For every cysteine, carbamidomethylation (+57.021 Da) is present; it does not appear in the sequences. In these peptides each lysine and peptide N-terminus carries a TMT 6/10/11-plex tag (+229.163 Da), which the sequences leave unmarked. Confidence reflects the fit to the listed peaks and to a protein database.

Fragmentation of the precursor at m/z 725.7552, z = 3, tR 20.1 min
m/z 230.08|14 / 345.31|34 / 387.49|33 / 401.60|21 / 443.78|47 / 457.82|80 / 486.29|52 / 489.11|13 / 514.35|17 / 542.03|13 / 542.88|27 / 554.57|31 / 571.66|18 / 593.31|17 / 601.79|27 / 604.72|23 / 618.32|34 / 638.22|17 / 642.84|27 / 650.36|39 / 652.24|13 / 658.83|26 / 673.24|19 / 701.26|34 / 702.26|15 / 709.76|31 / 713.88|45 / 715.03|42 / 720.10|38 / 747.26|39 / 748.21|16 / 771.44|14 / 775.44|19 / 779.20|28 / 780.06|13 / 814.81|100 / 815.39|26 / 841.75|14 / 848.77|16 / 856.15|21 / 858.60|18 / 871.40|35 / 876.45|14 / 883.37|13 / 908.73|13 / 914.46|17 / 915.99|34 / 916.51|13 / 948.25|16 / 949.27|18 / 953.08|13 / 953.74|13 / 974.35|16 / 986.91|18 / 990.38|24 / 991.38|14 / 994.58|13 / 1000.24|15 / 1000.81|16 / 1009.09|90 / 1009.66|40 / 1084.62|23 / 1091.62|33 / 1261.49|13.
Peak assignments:
* 618.32 = y6
* 747.26 = y7 +E
* 876.45 = y8 +E
* 990.38 = y9 +N
* 1091.62 = y10 +T
* 1261.49 = y12 +GI
* 915.99 = y15++ +KVI
* 345.31 = b1 +D
* 401.60 = b3++ +KV
* 914.46 = b4 +I
* 457.82 = b4++
* 486.29 = b5++ +G
* 1084.62 = b6 +I
* 542.88 = b6++
* 593.31 = b7++ +T
* 650.36 = b8++ +N
* 814.81 = b11++ +EEA
* 871.40 = b12++ +I
* 720.10 = precursor-H2O+++
* 748.21 = y7 isotope
* 991.38 = y9 isotope
Interpretation: DKVIGITNEEAISTAR (99%)
PTMs: only the fixed ones; Formula: C88[13C]8H165N23[15N]2O31; Calculated monoisotopic mass: 2174.2312 Da; Error: +5.8 ppm; Matched intensity: 42%; Cleavages seen: 11 of 15; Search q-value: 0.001; Protein: Cysteine synthase A (cysK, P0ABK6); Position in protein: 245-260; Protein's organism: Escherichia coli; Precursor neutral mass: 2174.244 Da; Termini: one end was not made by the enzyme

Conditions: The sample comes from Escherichia coli. Recorded for this sample: strain: DH5-alpha; material: cell lysate digest; medium: LB broth. Proteolysis: trypsin. Acquisition: CID on Orbitrap Fusion. Fragment masses are of low resolution, good to about 0.5 m/z.